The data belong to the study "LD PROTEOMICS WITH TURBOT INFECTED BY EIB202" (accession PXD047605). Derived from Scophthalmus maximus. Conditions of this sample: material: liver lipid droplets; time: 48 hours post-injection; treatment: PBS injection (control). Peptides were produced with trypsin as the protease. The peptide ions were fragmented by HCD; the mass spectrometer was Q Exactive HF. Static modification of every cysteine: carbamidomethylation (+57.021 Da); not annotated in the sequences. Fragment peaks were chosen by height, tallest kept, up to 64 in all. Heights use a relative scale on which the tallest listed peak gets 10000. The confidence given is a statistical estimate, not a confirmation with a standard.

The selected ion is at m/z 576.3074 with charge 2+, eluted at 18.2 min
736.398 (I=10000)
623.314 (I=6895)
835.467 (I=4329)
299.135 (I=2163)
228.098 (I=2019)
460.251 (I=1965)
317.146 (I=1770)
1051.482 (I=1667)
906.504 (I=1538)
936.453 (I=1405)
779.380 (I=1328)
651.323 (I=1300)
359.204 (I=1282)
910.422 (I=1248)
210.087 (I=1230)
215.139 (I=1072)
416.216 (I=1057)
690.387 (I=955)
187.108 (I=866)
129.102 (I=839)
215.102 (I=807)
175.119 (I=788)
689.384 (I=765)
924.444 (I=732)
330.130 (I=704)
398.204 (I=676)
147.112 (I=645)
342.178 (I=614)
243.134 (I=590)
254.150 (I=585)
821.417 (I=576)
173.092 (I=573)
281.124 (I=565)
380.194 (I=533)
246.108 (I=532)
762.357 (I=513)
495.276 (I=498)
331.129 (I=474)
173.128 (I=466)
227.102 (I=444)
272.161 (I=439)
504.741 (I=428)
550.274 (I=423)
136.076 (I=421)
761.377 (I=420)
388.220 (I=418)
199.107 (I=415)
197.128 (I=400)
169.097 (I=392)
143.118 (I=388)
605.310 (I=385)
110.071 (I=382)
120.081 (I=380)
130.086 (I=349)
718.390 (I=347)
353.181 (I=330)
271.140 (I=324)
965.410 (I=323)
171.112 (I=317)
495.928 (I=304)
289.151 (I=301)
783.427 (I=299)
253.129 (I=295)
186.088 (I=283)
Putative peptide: GSTAVLYTPSR
Match confidence: confident, 99%
PTMs: none | Elemental formula: C50H82N14O17 | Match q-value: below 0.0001 | Neutral mass: 1150.600 Da
Ion assignments: imm. Y at 136.076; int AV-CO at 143.118; int AV at 171.112; int TA at 173.092; y1 at 175.119; int TP at 199.107; b3-H2O at 228.098; b3 at 246.108; int TAV-H2O at 254.150; int TAV at 272.161; a4 at 289.151; b4-H2O at 299.135; b4 at 317.146; y3-NH3 at 342.178; y3 at 359.204; a5 at 388.220; b5-H2O at 398.204; b5 at 416.216; y4 at 460.251; y9-H2O^2 at 495.276; y5-H2O at 605.310; y5 at 623.314; y6-H2O at 718.390; y6 at 736.398; y7 at 835.467; y8 at 906.504